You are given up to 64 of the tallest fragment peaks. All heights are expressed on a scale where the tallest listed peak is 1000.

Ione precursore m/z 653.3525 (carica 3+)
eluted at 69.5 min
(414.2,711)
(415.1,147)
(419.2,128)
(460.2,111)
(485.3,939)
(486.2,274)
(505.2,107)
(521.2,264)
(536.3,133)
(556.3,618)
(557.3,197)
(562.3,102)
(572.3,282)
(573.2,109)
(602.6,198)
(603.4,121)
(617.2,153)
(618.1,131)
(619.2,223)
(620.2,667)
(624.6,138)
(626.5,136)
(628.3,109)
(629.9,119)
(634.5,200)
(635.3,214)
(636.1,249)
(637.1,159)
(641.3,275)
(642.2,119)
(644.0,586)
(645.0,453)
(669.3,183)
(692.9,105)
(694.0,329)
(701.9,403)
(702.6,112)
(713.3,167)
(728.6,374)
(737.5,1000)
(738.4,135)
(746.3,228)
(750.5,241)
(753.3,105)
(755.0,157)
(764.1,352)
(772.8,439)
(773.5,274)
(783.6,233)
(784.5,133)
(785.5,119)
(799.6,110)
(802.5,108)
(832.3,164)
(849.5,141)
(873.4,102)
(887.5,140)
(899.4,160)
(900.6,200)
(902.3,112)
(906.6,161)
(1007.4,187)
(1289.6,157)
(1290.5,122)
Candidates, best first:
#1 SASNVITTITADDLAAPGLK	99%
Modified residues: none
Precursor mass error: -0.6 ppm
Intensity explained: 50%
Bond coverage: 10 of 19
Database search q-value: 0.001
Neutral mass: 1957.036 Da
Termini: one end was not made by the enzyme
Peak assignments:
(414.2,711) "y_4"
(415.1,147) "y_4 13C"
(419.2,128) "unknown"
(460.2,111) "unknown"
(485.3,939) "y_5"
(486.2,274) "y_5 13C"
(505.2,107) "unknown"
(521.2,264) "unknown"
(536.3,133) "y_11^2"
(556.3,618) "y_6"
(557.3,197) "y_6 13C"
(562.3,102) "unknown"
(572.3,282) "b_6"
(573.2,109) "b_6 13C"
(602.6,198) "unknown"
(603.4,121) "unknown"
(617.2,153) "unknown"
(618.1,131) "unknown"
(619.2,223) "unknown"
(620.2,667) "unknown"
(624.6,138) "unknown"
(626.5,136) "unknown"
(628.3,109) "unknown"
(629.9,119) "unknown"
(634.5,200) "unknown"
(635.3,214) "unknown"
(636.1,249) "unknown"
(637.1,159) "unknown"
(641.3,275) "unknown"
(642.2,119) "unknown"
(644.0,586) "unknown"
(645.0,453) "unknown"
(669.3,183) "y_7"
(692.9,105) "unknown"
(694.0,329) "y_14^2"
(701.9,403) "b_14^2"
(702.6,112) "unknown"
(713.3,167) "unknown"
(728.6,374) "b_15-18^2"
(737.5,1000) "b_15^2"
(738.4,135) "unknown"
(746.3,228) "unknown"
(750.5,241) "y_15^2"
(753.3,105) "unknown"
(755.0,157) "unknown"
(764.1,352) "b_16-18^2"
(772.8,439) "b_16^2"
(773.5,274) "unknown"
(783.6,233) "unknown"
(784.5,133) "unknown"
(785.5,119) "unknown"
(799.6,110) "unknown"
(802.5,108) "unknown"
(832.3,164) "unknown"
(849.5,141) "unknown"
(873.4,102) "unknown"
(887.5,140) "b_9"
(899.4,160) "y_9"
(900.6,200) "y_18^2"
(902.3,112) "unknown"
(906.6,161) "b_19^2"
(1007.4,187) "unknown"
(1289.6,157) "b_13"
(1290.5,122) "b_13 13C"

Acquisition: The protease here was trypsin. Tandem mass spectra were obtained by CID. Fragment tolerance: 0.5 m/z.